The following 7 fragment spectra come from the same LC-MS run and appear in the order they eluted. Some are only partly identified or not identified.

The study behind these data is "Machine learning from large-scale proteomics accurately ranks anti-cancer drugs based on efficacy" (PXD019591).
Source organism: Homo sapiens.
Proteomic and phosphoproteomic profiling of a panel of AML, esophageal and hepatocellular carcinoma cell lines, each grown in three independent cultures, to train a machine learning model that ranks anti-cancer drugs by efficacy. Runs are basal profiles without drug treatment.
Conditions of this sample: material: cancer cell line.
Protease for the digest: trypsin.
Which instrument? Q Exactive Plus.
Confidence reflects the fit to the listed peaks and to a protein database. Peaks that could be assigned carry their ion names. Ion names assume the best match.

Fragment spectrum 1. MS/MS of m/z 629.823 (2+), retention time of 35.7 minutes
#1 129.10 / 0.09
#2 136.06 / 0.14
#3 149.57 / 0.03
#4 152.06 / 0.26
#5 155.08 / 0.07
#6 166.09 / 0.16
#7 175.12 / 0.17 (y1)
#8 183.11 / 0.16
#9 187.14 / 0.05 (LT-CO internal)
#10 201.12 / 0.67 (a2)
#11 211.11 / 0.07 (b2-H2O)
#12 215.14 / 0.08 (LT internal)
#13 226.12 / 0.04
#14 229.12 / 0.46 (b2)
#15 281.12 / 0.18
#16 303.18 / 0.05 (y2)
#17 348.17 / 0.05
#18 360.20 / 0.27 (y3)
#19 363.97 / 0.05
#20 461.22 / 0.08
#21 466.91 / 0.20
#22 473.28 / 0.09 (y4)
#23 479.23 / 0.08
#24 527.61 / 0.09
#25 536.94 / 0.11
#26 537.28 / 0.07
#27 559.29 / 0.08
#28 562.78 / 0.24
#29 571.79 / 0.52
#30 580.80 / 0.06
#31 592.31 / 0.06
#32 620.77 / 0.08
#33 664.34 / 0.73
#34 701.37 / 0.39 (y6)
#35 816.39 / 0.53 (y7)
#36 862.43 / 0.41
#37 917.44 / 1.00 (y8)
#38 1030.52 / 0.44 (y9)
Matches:
#1 EVLTDNNLGQR - very high
Calculated monoisotopic mass: 1257.6313 Da | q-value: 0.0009

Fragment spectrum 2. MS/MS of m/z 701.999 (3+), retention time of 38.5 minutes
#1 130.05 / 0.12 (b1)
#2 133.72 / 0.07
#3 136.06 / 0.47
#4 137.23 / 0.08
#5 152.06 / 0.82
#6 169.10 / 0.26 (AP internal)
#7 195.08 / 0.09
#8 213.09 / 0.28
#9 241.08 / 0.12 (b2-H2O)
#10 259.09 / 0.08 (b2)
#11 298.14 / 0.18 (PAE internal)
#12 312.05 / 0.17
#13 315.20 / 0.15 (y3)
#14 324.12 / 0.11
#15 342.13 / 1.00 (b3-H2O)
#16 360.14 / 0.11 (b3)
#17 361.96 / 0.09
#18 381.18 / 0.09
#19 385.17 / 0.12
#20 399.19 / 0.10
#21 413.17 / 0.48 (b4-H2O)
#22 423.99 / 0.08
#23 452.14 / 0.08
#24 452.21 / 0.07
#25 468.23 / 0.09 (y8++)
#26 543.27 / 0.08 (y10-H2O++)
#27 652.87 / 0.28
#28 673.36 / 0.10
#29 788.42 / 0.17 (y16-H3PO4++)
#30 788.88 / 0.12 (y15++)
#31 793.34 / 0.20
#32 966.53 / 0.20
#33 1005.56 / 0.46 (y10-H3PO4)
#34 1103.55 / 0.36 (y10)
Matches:
#1 [Acetyl]-SETAPAETATPAPVEKS[Phospho]PAK - high
Calculated monoisotopic mass: 2102.9773 Da | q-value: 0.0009

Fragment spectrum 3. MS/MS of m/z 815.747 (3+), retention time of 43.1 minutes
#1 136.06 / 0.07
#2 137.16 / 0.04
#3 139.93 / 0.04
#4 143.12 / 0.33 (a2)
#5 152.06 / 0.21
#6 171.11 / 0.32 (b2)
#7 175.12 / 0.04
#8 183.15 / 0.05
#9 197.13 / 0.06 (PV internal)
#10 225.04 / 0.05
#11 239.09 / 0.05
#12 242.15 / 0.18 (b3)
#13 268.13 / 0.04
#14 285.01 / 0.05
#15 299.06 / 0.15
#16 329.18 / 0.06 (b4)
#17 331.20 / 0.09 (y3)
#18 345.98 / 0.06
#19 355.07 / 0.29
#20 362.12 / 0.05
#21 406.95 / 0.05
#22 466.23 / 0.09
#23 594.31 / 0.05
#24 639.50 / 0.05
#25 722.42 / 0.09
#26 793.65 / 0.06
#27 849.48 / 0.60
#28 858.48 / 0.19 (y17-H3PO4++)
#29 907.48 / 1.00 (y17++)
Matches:
#1 GIASTSDPPTANIKPTPVVST[Phospho]PSK - very low
#2 GIASTSDPPTANIKPTPVVS[Phospho]TPSK - very low
#3 GIASTSDPPTANIKPT[Phospho]PVVSTPSK - very low
The fragments leave the site open.

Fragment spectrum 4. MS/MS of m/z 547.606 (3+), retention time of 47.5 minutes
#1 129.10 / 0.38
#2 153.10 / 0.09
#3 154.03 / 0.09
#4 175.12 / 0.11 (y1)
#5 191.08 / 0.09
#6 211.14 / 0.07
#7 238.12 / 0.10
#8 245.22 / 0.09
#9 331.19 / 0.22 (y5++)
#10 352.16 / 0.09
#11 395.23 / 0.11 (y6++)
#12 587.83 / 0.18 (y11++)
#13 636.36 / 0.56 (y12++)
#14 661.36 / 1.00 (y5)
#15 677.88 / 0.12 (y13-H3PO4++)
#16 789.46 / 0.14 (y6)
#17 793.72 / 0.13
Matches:
#1 STT[Phospho]PGGTGIKPFLER - moderate
#2 S[Phospho]TTPGGTGIKPFLER - very low
#3 ST[Phospho]TPGGTGIKPFLER - very low
The fragments leave the site open.

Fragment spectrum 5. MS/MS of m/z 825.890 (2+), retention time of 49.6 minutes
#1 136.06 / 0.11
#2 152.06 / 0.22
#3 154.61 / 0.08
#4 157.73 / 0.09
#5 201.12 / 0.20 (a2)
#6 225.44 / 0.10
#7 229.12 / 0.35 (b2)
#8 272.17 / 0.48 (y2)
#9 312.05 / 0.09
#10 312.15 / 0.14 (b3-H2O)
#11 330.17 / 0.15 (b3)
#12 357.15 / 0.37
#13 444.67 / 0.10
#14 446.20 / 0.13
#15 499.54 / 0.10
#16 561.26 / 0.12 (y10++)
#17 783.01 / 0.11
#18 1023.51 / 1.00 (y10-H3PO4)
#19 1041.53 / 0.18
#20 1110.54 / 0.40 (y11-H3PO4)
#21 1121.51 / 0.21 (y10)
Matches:
#1 VETLSPESALQGS[Phospho]PR - high
Calculated monoisotopic mass: 1649.7662 Da

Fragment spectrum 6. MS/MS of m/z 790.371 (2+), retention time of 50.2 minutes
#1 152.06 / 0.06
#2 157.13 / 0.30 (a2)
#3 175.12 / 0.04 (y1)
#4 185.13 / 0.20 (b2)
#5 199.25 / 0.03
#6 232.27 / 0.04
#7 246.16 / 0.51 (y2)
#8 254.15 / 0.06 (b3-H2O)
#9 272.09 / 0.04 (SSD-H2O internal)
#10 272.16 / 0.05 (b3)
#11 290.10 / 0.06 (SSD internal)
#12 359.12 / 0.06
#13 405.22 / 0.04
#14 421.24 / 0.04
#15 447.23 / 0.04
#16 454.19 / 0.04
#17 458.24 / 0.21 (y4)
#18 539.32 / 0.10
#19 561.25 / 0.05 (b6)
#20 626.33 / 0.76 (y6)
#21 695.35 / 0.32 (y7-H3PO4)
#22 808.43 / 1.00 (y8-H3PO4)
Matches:
#1 ALSSDSILS[Phospho]PAPDAR - very high
Calculated monoisotopic mass: 1578.7291 Da | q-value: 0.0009

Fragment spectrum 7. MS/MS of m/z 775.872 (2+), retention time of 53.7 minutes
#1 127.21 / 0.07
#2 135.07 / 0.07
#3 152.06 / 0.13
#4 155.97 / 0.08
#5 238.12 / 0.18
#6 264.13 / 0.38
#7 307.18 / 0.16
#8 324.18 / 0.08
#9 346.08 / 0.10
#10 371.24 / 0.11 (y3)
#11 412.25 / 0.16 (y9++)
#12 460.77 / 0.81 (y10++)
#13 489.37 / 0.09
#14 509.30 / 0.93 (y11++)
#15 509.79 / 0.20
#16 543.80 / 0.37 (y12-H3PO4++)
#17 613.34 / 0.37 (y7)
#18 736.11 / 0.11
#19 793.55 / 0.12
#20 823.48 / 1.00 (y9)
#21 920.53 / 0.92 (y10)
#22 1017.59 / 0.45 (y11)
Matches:
#1 [Gln->pyro-Glu]-QSPAS[Phospho]PPPLGGGAPVR - high
#2 [Gln->pyro-Glu]-QS[Phospho]PASPPPLGGGAPVR - very low
The fragments leave the site open.
Calculated monoisotopic mass: 1549.7290 Da